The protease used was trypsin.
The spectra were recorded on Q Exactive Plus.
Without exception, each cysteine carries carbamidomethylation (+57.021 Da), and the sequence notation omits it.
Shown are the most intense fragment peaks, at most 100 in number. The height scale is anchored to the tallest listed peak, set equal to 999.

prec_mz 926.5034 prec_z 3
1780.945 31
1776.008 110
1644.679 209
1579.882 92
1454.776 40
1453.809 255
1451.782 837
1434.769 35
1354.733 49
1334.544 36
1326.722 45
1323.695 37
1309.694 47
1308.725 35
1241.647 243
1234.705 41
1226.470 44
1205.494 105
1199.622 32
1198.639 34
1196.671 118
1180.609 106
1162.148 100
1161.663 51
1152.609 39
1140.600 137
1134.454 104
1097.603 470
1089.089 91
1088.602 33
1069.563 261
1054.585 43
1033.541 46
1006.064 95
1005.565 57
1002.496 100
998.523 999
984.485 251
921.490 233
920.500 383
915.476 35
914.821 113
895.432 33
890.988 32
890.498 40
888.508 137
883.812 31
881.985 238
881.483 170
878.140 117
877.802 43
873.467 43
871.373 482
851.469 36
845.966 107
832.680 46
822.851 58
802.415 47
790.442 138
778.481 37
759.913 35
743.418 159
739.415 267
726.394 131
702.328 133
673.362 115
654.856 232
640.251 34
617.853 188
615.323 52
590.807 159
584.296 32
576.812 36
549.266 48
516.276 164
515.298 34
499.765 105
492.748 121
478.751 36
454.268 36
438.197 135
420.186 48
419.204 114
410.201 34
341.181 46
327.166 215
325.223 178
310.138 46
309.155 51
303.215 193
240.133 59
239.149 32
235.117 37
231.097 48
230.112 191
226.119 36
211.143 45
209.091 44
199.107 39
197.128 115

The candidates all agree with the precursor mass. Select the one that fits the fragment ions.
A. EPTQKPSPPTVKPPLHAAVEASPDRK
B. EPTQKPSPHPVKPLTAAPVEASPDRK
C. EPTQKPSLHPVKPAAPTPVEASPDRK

B - EPTQKPSPHPVKPLTAAPVEASPDRK. Matching the b and y ions to the spectrum gives 12 for A, 26 for B and 14 for C.

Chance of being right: 0.99
Ions assigned: 197.128 -> PV internal, 199.107 -> a2, 209.091 -> b2-H2O, 211.143 -> PL internal, 230.112 -> TQ internal, 235.117 -> PH internal, 240.133 -> AAP internal, 303.215 -> y2, 309.155 -> PTQ-H2O internal, 310.138 -> b3-H2O, 325.223 -> PVK internal, 327.166 -> PTQ internal, 341.181 -> b6(2+), 419.204 -> PSPH internal, 438.197 -> b4-H2O, 454.268 -> PLTAA internal, 492.748 -> b9-H2O(2+), 499.765 -> y9(2+), 515.298 -> y4, 584.296 -> b5, 590.807 -> b11-H2O(2+), 615.323 -> PSPHPV internal, 654.856 -> b12-H2O(2+), 673.362 -> y6, 726.394 -> y14(2+), 759.913 -> b14-H2O(2+), 790.442 -> y15(2+), 802.415 -> y7, 845.966 -> b16-H2O(2+), 881.483 -> b17-H2O(2+), 881.985 -> b17-NH3(2+), 888.508 -> y17(2+), 890.498 -> b17(2+), 920.500 -> precursor-H2O(3+), 984.485 -> b9-H2O, 998.523 -> y9, 1002.496 -> b9, 1005.565 -> y19(2+), 1006.064 -> y19(2+)+i, 1069.563 -> y10, 1088.602 -> b21(2+), 1089.089 -> y21-NH3(2+), 1097.603 -> y21(2+), 1140.600 -> y11, 1161.663 -> y22(2+), 1180.609 -> b11-H2O, 1198.639 -> b11, 1241.647 -> y12, 1308.725 -> b12-H2O, 1309.694 -> b12-NH3, 1326.722 -> b12, 1354.733 -> y13, 1434.769 -> y14-NH3, 1451.782 -> y14, 1579.882 -> y15, 1776.008 -> y17